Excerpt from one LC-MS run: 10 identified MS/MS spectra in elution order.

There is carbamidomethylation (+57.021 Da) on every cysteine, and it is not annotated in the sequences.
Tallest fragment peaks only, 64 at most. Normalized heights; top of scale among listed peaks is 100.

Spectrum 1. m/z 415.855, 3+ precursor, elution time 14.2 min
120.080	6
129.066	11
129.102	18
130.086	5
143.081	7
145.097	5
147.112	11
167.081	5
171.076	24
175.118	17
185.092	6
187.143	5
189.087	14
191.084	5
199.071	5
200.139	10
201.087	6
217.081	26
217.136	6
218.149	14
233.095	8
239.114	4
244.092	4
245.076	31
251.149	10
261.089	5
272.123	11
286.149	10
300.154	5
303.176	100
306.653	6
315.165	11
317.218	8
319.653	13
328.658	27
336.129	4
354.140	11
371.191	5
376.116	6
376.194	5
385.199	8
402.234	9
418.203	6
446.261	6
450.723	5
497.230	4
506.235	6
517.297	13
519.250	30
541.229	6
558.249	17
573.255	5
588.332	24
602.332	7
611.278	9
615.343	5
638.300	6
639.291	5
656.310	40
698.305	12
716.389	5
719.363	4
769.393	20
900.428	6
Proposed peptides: {"TDEMLHTDQR": "99%"}
Formula: C49H80N16O20S; Explained intensity: 57%; Bonds covered: 8 of 9; Protein's organism: Homo sapiens
Interpreted peaks:
y2 303.176
y5 656.310
internal-DE 245.076
y4 519.250
y5^2 328.658
b2 217.081
y6 769.393
y1 175.118
a2 189.087
y5-H2O^2 319.653
internal-HTD 354.140
internal-LH 251.149
y2-NH3 286.149
y6^2 385.199
internal-EM-CO 233.095
y5-H2O 638.300
internal-DEM 376.116
y3 418.203
y7 900.428
y8-H2O^2 506.235
b2-H2O 199.071
internal-EM 261.089
y6-H2O^2 376.194
y7^2 450.723
internal-HTD-H2O 336.129
internal-HT 239.114
internal-DQ 244.092

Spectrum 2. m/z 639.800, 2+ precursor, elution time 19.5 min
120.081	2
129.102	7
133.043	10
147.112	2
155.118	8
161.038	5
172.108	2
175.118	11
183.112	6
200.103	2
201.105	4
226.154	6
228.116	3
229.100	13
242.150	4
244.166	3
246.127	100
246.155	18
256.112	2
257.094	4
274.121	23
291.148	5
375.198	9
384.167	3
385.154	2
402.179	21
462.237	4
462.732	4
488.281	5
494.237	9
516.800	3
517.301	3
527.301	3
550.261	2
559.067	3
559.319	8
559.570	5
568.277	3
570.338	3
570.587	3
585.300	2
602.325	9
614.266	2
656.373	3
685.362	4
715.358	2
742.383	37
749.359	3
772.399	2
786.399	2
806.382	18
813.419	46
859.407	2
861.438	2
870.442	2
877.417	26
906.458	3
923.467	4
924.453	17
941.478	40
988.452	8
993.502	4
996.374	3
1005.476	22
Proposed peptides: {"CLQAGM(ox)NLEAR": "99%"}
Formula: C50H87N17O18S2; Explained intensity: 74%; Bonds covered: 9 of 10; Protein's organism: Homo sapiens
Interpreted peaks:
a2 246.127
y8-CH4SO 813.419
y9-CH4SO 941.478
y7-CH4SO 742.383
y8 877.417
b2 274.121
y9 1005.476
b3 402.179
y2 246.155
y7 806.382
y1 175.118
a1 133.043
y9-H2O^2 494.237
y3 375.198
y5 602.325
y9-NH3 988.452
y4 488.281
y6-CH4SO 685.362
internal-LQ 242.150
b3-H2O 384.167
y6 749.359
b3-NH3 385.154
internal-QA 200.103
y5-NH3 585.300
internal-QA-CO 172.108
b2-H2O 256.112
y8-H2O 859.407

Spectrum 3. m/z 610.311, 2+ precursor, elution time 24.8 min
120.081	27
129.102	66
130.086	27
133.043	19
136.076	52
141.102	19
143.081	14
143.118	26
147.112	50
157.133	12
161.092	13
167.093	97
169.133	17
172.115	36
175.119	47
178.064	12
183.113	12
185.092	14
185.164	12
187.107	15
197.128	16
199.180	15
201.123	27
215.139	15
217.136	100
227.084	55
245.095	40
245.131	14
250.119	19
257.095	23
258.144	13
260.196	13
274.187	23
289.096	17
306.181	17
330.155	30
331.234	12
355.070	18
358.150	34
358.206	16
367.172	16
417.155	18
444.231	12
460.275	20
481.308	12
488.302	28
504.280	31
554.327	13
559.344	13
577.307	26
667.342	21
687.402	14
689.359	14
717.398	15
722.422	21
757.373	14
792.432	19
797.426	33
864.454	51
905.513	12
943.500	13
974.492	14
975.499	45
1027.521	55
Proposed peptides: {"MICQQVEAIK": "99%"}
Formula: C51H90N14O16S2; Explained intensity: 24%; Bonds covered: 7 of 9
Interpreted peaks:
a2 217.136
y1-H2O 129.102
y1 147.112
y8 975.499
y1-NH3 130.086
y4 460.275
imm(C(cam)) 133.043
b2 245.131
y6 687.402
y5 559.344
y2 260.196
y3 331.234

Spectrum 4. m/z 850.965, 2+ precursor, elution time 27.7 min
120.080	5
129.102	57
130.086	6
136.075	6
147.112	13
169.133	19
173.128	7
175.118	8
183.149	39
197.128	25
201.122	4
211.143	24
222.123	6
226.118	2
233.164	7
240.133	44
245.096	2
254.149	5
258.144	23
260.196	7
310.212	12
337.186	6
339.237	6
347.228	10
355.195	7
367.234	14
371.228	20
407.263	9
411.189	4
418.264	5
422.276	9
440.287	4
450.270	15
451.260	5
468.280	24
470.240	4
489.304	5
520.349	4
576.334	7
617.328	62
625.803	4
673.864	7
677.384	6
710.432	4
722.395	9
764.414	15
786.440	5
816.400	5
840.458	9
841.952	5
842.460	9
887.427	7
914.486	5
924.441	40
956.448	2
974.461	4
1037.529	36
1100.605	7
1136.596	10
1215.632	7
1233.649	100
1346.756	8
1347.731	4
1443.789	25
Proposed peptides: {"EKPLPVICSTSAASLK": "99%"}
Formula: C74H129N19O24S; Explained intensity: 83%; Bonds covered: 15 of 15; Protein's organism: Homo sapiens
Interpreted peaks:
y12 1233.649
y12^2 617.328
y1-H2O 129.102
b2-H2O 240.133
y9 924.441
internal-PL-CO 183.149
y10 1037.529
internal-PV 197.128
y14 1443.789
internal-PL 211.143
b4 468.280
b2 258.144
internal-PV-CO 169.133
y8 764.414
b4-H2O 450.270
y1 147.112
internal-LPV 310.212
y11 1136.596
y3 347.228
y14^2 722.395
internal-PLPV 407.263
parent-NH3^2 842.460
b3 355.195
y13^2 673.864
y2 260.196
y6 576.334
y12-H2O 1215.632
internal-SL-CO 173.128
b3-H2O 337.186
y1-NH3 130.086
y7 677.384
internal-KPL 339.237
y4 418.264
y15^2 786.440
parent-H2O^2 841.952
b4-NH3 451.260
y5 489.304
a4 440.287
internal-PLPVI 520.349
internal-PVIC 470.240
internal-SL 201.122

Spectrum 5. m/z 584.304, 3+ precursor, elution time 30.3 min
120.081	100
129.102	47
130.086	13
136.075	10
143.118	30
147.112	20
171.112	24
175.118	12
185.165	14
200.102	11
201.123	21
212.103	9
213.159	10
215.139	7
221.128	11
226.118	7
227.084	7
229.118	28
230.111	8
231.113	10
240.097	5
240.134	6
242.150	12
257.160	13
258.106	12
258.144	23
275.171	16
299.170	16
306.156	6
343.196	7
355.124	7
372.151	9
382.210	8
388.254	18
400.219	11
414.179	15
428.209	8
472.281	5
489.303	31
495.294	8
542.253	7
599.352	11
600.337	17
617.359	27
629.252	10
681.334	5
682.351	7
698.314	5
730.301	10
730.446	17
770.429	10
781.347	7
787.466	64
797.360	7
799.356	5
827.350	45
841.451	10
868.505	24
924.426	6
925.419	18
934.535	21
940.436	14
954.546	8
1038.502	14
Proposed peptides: {"VAQENSSTFGLQTLQK": "99%"}
Formula: C75H123N21O27; Explained intensity: 62%; Bonds covered: 12 of 15; Protein's organism: Homo sapiens
Interpreted peaks:
imm(F) 120.081
y7 787.466
y1-H2O 129.102
y4 489.303
a2 143.118
y5 617.359
b2 171.112
y2-NH3 258.144
y8 934.535
y1 147.112
y3 388.254
y5-NH3 600.337
y6 730.446
b3 299.170
y2 275.171
y1-NH3 130.086
y2-H2O 257.160
internal-QE 258.106
internal-LQ 242.150
internal-AQ 200.102
y5-H2O 599.352
a4 400.219
internal-QEN 372.151
internal-QT-H2O 212.103
internal-QT 230.111
b4 428.209
internal-LQT 343.196
internal-TL 215.139
b5 542.253
b8-H2O 799.356
b7-H2O 698.314
internal-QE-H2O 240.097

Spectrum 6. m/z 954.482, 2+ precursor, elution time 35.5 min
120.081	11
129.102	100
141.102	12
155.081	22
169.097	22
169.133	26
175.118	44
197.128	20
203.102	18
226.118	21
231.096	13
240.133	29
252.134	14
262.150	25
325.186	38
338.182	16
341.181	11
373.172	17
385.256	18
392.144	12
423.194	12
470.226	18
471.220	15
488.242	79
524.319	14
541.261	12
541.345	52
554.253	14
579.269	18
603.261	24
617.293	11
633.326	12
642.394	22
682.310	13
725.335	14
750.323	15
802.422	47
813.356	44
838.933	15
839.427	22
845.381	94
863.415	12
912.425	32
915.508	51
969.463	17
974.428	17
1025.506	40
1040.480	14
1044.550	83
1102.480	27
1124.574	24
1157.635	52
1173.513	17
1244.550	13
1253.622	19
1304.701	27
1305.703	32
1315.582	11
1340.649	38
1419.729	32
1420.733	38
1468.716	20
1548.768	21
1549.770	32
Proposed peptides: {"ATAPVQSEVLVMQSEYR": "99%"}
Formula: C82H134N22O28S; Explained intensity: 25%; Bonds covered: 12 of 16; Protein's organism: Homo sapiens
Interpreted peaks:
y6 813.356
y1 175.118
y8 1025.506
internal-PVQ 325.186
y11 1340.649
y7 912.425
y13-H2O 1549.770
y9 1124.574
b2-H2O 155.081
b3-H2O 226.118
y12 1468.716
y10 1253.622
y2 338.182
y4 554.253
y5 682.310
internal-PVQSE 541.261
b4 341.181

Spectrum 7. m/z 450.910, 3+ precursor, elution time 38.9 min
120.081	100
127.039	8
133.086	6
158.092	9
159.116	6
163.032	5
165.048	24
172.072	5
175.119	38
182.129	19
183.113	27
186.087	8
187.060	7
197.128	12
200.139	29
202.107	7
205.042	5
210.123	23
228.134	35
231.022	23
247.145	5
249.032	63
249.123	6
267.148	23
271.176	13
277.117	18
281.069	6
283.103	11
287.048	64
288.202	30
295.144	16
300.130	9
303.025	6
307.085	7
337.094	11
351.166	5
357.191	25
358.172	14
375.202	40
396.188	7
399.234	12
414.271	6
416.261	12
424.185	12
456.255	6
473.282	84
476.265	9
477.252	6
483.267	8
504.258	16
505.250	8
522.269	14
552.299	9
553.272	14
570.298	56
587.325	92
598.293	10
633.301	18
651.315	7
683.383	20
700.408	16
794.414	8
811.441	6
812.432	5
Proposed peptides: {"QVFFELNGQLR": "99%"}
Formula: C62H95N17O17; Explained intensity: 67%; Bonds covered: 9 of 10; Protein's organism: Homo sapiens
Interpreted peaks:
imm(F) 120.081
y5 587.325
y4 473.282
y5-NH3 570.298
b3 375.202
y1 175.119
b2 228.134
y2 288.202
a2 200.139
b3-H2O 357.191
internal-FF-CO 267.148
b2-H2O 210.123
y6-NH3 683.383
b5-H2O 633.301
internal-FE 277.117
y6 700.408
internal-FF 295.144
b4-H2O 504.258
b4 522.269
b3-NH3 358.172
y2-NH3 271.176
y3-NH3 399.234
internal-FFE 424.185
y3 416.261
y1-NH3 158.092
internal-NGQ 300.130
internal-GQ 186.087
b5 651.315
y4-NH3 456.255
y7-H2O 811.441
internal-FE-CO 249.123
internal-NG 172.072
y7-NH3 812.432
internal-VF 247.145

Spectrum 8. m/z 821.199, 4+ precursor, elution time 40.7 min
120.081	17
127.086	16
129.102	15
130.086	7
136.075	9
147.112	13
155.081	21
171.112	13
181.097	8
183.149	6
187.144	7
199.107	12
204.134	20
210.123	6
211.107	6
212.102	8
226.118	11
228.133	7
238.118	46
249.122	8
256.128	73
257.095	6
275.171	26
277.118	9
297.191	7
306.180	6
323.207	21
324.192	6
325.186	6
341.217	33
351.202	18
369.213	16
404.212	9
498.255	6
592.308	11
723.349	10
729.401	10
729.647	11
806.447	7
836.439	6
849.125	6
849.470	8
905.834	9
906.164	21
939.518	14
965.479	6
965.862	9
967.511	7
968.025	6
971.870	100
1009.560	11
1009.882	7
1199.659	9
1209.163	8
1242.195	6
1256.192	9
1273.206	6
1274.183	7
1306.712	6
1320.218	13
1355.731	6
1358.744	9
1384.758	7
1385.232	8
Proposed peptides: {"GPTLPTGLELVNRPPSSTELGRPNPLALEAGK": "90%"}
Formula: C144H241N41O46; Explained intensity: 66%; Bonds covered: 12 of 31; Protein's organism: Homo sapiens
Interpreted peaks:
y28^3 971.870
b3 256.128
b3-H2O 238.118
a4 341.217
y3 275.171
b2 155.081
y26^3 iso1 906.164
y2 204.134
b4-H2O 351.202
b4 369.213
a2 127.086
y1-H2O 129.102
y27^3 939.518
internal-GL 171.112
y1 147.112
internal-PT 199.107
y10 1009.560
y23-H2O^2 1199.659
y4 404.212
y26^3 905.834
internal-PT-H2O 181.097
internal-PN 212.102
a3 228.133
b16-H2O^2 806.447
y19^2 967.511
y1-NH3 130.086
internal-NPL 325.186
y24^3 849.125
internal-PTGLE 498.255

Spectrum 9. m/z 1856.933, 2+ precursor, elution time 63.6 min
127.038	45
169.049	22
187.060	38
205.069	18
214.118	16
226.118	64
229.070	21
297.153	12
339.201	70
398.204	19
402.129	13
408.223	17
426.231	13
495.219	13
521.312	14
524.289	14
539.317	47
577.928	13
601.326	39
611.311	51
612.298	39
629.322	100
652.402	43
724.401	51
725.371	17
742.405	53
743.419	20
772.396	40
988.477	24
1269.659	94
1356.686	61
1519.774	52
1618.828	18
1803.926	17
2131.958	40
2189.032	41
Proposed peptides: {"NVTASGVIPQISLIMGPCAGGAVYSPALTDFTFMVK": "90%"}
Formula: C167H266N40O49S3; Explained intensity: 71%; Bonds covered: 10 of 35; Protein's organism: Homo sapiens
Interpreted peaks:
b7 629.322
y11 1269.659
internal-IPQ 339.201
internal-PQ 226.118
y12 1356.686
b8 742.405
b7-H2O 611.311
b8-H2O 724.401
internal-PQISL 539.317
internal-PQISLI 652.402
y21 2189.032
y6 772.396
a7 601.326
b7-NH3 612.298
y8 988.477
y14 1618.828
b8-NH3 725.371
b2 214.118
y4 524.289
internal-PQIS 426.231
b3-H2O 297.153

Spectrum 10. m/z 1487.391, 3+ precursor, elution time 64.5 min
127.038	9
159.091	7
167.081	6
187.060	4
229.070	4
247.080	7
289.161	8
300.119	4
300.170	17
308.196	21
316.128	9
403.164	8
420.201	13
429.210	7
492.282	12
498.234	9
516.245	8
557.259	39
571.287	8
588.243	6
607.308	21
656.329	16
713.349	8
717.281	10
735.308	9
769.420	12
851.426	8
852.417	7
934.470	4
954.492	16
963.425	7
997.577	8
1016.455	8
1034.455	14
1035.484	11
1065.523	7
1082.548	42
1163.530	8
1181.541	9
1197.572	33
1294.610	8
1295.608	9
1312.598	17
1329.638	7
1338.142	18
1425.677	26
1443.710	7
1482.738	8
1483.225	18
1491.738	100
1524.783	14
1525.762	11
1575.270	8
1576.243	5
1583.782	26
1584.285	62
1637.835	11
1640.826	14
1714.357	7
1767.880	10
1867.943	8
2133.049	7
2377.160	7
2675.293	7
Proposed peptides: {"LWESMSTQAFLPSPPLPSDMLTYTELVLDDQGQLVHMNR": "99%"}
Formula: C198H307N49O62S3; Explained intensity: 80%; Bonds covered: 21 of 38; Protein's organism: Homo sapiens
Interpreted peaks:
y26^2 1491.738
y28^2 iso1 1584.285
y9 1082.548
y4 557.259
y10 1197.572
y12 1425.677
y28^2 1583.782
internal-PPL 308.196
internal-PPLPSD 607.308
y26-NH3^2 1483.225
y23^2 1338.142
y11 1312.598
b2 300.170
y5 656.329
y8 954.492
b9 1034.455
y3 420.201
y6 769.420
internal-PSPPL 492.282
y14 1637.835
b16-H2O 1767.880
b10 1181.541
b4-H2O 498.234
internal-WE 316.128
b11 iso1 1295.608
y2 289.161
y28-NH3^2 1575.270
b10-H2O 1163.530
b11 1294.610
y12^2 713.349
y16 1867.943
b9-H2O 1016.455
b4 516.245
y26-H2O^2 1482.738
y9-NH3 1065.523
imm(W) 159.091
b3 429.210
y23-NH3^2 1329.638
y23 2675.293
b8 963.425
internal-PSD 300.119
y16^2 934.470

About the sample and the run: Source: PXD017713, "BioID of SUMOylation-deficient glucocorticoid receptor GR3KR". In terms of species, the sample is from Homo sapiens. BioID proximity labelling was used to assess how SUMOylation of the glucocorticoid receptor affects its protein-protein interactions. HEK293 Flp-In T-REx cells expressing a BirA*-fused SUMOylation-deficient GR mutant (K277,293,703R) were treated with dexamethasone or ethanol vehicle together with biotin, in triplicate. Sample conditions: strain: Flp-In 293 T-REx; material: cells; genotype: BirA*-GR3KR SUMOylation-deficient glucocorticoid receptor (K277,293,703R), tetracycline-inducible; treatment: dexamethasone; time: 6 h; extract: Strep-Tactin biotin pull-down. Proteins were digested with trypsin. Spectra were acquired by HCD fragmentation; the instrument was LTQ Orbitrap Elite.